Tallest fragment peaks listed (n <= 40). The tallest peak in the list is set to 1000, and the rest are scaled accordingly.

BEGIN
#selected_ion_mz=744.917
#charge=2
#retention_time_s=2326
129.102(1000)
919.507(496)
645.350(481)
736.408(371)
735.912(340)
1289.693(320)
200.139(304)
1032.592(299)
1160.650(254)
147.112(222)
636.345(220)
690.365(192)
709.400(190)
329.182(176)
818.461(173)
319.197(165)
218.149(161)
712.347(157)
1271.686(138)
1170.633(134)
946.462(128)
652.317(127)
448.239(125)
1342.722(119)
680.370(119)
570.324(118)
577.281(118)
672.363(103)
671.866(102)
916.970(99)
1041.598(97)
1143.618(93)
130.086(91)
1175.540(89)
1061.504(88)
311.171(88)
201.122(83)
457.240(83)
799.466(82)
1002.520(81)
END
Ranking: {"AKEQLTKLEETAK": 0.99}
PTMs: none; Elemental formula: C64H113N17O23; Calculated monoisotopic mass: 1487.8195 Da; Share of listed intensity explained: 89%; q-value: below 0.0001; Stretches of unproven order: none
What each peak is: 129.10 (y_1-H2O), 919.51 (y_8), 645.35 (y_11 2+), 736.41 (precursor-NH3 2+), 735.91 (precursor-H2O 2+), 1289.69 (y_11), 200.14 (b_2), 1032.59 (y_9), 1160.65 (y_10), 147.11 (y_1), 636.35 (b_11 2+), 690.37 (y_6), 709.40 (y_12 2+), 329.18 (b_3), 818.46 (y_7), 319.20 (y_3), 218.15 (y_2), 1271.69 (b_11), 1170.63 (b_10), 448.24 (y_4), 1342.72 (b_12), 570.32 (b_5), 577.28 (y_5), 672.36 (b_12 2+ isotope), 671.87 (b_12 2+), 1041.60 (b_9), 1143.62 (y_10-NH3), 130.09 (y_1-NH3), 311.17 (b_3-H2O), 201.12 (y_2-NH3), 457.24 (b_4), 799.47 (b_7)

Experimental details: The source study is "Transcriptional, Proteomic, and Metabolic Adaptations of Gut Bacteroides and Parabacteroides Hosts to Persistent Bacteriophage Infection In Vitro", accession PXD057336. The peptides result from digestion with trypsin. The instrument in this experiment was Orbitrap Exploris 480; ions were fragmented by HCD.